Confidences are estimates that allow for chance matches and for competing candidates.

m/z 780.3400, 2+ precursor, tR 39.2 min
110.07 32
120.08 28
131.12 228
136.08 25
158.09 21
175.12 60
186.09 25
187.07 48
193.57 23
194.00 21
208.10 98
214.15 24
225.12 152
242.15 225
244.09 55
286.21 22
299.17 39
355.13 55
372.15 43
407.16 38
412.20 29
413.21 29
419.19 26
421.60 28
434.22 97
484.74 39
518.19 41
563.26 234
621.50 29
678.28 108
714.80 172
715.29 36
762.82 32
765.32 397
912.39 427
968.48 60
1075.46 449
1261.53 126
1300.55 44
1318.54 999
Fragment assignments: 175.12 (y1 +R), 434.22 (y3 +QM), 563.26 (y4 +E), 678.28 (y5 +D), 765.32 (y6 +S), 912.39 (y7 +F), 1075.46 (y8 +Y), 1261.53 (y10 +GE), 1318.54 (y11 +G), 242.15 (b2 +IQ), 299.17 (b3 +G), 158.09 (y1-NH3), 714.80 (y12-H2O 2+), 715.29 (y12-NH3 2+), 225.12 (b2-NH3), 214.15 (a2), 186.09 (int(QG)), 187.07 (int(GE)), 244.09 (int(GGE)), 372.15 (int(QGGE)), 407.16 (int(GGEY)), 120.08 (imm(F)), 136.08 (imm(Y))
First choice: IQGGEYFSDEQMR (probable, 90%)
Chemical formula: C66H98N18O24S | Calculated monoisotopic mass: 1558.6722 Da | Mass error: -4.3 ppm | Share of listed intensity explained: 82% | Backbone bonds with an ion: 9 of 12 | Protein: Coiled-coil domain-containing protein 97 (CCDC97, Q96F63) | Order not shown by the fragments: I1-Q2, G4-E5, Q11-M12

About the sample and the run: The analysed material came from Homo sapiens. MS2 fragmentation method: HCD.